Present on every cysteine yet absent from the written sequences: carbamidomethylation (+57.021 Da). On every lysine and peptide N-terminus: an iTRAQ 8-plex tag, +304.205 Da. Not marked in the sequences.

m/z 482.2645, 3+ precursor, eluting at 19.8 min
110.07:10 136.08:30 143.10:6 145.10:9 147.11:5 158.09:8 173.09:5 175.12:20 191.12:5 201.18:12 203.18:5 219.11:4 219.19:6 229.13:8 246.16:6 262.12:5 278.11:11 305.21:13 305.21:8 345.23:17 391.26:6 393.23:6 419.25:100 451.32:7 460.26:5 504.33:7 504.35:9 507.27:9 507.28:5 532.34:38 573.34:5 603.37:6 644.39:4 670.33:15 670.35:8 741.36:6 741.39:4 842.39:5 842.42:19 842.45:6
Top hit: NLATAYNFAR
Confidence: 99%
Next best: n/a
Formula: C58[13C]7H101N18[15N]O18
Precursor mass error: -4.2 ppm
Share of listed intensity explained: 69%
Measured neutral mass: 1443.772 Da
Order not fixed by the main ion series: none
Fragment ions:
110.07 10 n/a
136.08 30 Y immonium
143.10 6 n/a
145.10 9 n/a
147.11 5 n/a
158.09 8 y(1)-NH3
173.09 5 int(AT)
175.12 20 y(1)
191.12 5 n/a
201.18 12 n/a
203.18 5 n/a
219.11 4 int(FA)
219.19 6 n/a
229.13 8 y(2)-NH3
246.16 6 y(2)
262.12 5 int(NF)
278.11 11 int(YN)
305.21 13 n/a
305.21 8 tag ion
345.23 17 n/a
391.26 6 a(1)
393.23 6 y(3)
419.25 100 b(1)
451.32 7 n/a
460.26 5 n/a
504.33 7 n/a
504.35 9 a(2)
507.27 9 y(4)
507.28 5 n/a
532.34 38 b(2)
573.34 5 n/a
603.37 6 b(3)
644.39 4 n/a
670.33 15 y(5)
670.35 8 n/a
741.36 6 y(6)
741.39 4 n/a
842.39 5 n/a
842.42 19 y(7)
842.45 6 n/a

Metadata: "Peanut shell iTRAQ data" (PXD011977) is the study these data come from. Taxon: Arachis hypogaea. Sample conditions: run type: fraction series; material: shell; extract: high-pH reversed-phase peptide fraction; itraq channels: mixed treatment conditions. Proteins were digested with trypsin. The peptides were measured on TripleTOF 5600.